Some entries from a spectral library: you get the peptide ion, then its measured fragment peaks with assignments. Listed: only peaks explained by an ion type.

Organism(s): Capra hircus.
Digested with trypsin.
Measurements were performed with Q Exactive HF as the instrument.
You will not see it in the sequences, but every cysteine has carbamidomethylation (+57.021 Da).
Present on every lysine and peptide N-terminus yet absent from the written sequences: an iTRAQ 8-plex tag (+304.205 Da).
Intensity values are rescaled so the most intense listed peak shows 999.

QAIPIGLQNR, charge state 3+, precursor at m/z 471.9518
101.071:113 [immonium Q]
112.087:34 [immonium R-NH3]
158.093:49 [y1-NH3]
171.114:32 [internal-IG]
175.119:132 [y1]
183.149:375 [internal-IP-CO]
211.144:74 [internal-IP]
243.108:20 [internal-QN]
268.165:100 [internal-PIG]
272.136:59 [y2-NH3]
289.162:33 [y2]
299.172:37 [internal-GLQ]
381.249:29 [internal-IPIG]
399.230:13 [y7^2]
400.194:43 [y3-NH3]
417.219:49 [y3]
433.267:999 [b1]
476.307:184 [a2]
504.304:746 [b2]
530.303:21 [y4]
570.302:27 [y5-NH3]
587.325:439 [y5]
589.391:39 [a3]
617.391:82 [b3]
700.409:161 [y6]
780.438:74 [y7-NH3]
797.462:614 [y7]
Probability correct: 99%

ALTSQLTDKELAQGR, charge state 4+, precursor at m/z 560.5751
101.071:207 [immonium Q]
102.055:41 [immonium E]
112.087:36 [immonium R-NH3]
158.093:57 [y1-NH3]
161.092:29 [internal-TS-CO]
171.077:75 [internal-TS-H2O]
175.119:137 [y1]
189.087:37 [internal-TS]
197.128:60 [internal-LT-H2O]
200.103:28 [internal-AQ]
215.114:31 [y2-NH3]
215.140:46 [internal-LT]
216.097:114 [internal-SQ]
232.141:92 [y2]
305.210:149 [cleaved tag]
343.174:26 [y3-NH3]
348.251:60 [a1]
360.199:93 [y3]
376.246:999 [b1]
431.237:251 [y4]
461.338:84 [a2]
489.330:490 [b2]
544.320:231 [y5]
553.334:192 [y7^2]
572.367:180 [b3-H2O]
590.378:126 [b3]
610.848:114 [y8^2]
655.355:38 [y6-H2O]
659.399:89 [b4-H2O]
661.370:262 [y9^2]
673.363:193 [y6]
677.407:75 [b4]
717.913:146 [y10^2]
773.432:62 [y11-NH3^2]
778.426:34 [internal-TDKE]
787.456:74 [b5-H2O]
805.466:130 [b5]
825.456:47 [y12^2]
Probability correct: 99%

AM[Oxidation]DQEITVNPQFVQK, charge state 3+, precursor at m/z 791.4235
101.071:195 [immonium Q]
102.055:134 [immonium E]
315.164:63 [internal-TVN]
340.160:142 [internal-NPQ]
373.135:55 [internal-DQE]
373.188:296 [internal-PQF]
375.200:48 [internal-QFV]
376.246:529 [b1]
451.314:649 [y1]
459.282:61 [b2-CH4SO]
472.254:92 [internal-PQFV]
487.226:64 [internal-NPQF]
523.280:357 [b2]
525.814:117 [y6^2]
561.364:202 [y2-H2O]
562.347:388 [y2-NH3]
574.310:367 [b3-CH4SO]
579.372:398 [y2]
638.307:363 [b3]
674.377:62 [y9-NH3^2]
678.443:391 [y3]
702.364:193 [b4-CH4SO]
766.367:405 [b4]
825.509:481 [y4]
831.409:406 [b5-CH4SO]
867.409:97 [a5]
878.385:47 [b5-NH3]
895.410:999 [b5]
936.542:64 [y5-NH3]
944.495:222 [b6-CH4SO]
953.571:65 [y5]
980.503:45 [a6]
1008.498:265 [b6]
1045.539:124 [b7-CH4SO]
1050.618:252 [y6]
1091.532:298 [b7-H2O]
1109.545:164 [b7]
1164.644:50 [y7]
1190.607:64 [b8-H2O]
1258.649:88 [b9-CH4SO]
1322.657:118 [b9]
Probability correct: 99%